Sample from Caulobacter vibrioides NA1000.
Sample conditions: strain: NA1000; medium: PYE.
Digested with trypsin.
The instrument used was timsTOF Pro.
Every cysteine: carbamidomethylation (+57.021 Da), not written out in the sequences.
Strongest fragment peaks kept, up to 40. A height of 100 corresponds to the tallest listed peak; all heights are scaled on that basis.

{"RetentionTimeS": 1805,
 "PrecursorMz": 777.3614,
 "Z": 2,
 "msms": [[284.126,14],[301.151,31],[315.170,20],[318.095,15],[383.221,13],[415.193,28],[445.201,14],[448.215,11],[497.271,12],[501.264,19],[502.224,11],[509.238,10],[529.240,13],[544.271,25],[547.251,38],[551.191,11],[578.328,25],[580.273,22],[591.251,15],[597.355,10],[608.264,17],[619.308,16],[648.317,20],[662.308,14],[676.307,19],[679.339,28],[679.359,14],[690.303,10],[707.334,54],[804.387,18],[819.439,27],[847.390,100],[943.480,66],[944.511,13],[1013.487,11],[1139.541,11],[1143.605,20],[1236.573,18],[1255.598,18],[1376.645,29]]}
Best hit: VTGTNAYPTFSNPAN
Estimated probability: 0.90
Modified residues: none
Theoretical neutral mass: 1552.7158 Da
Mass error: -4.8 ppm
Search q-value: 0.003
Protein: TonB-dependent receptor (CCNA_03248, A0A0H3CB68)
Organism: Caulobacter vibrioides
Residues the ladder does not order: V1-A6, T9-F10, P13-N15
Interpreted peaks: y3-NH3 at 284.126, y3 at 301.151, y4 at 415.193, y5 at 502.224, int YPTF at 509.238, b6 at 544.271, int PTFSN at 547.251, a7 at 679.339, b7-NH3 at 690.303, b7 at 707.334, b8 at 804.387, y8 at 847.390, b11 at 1139.541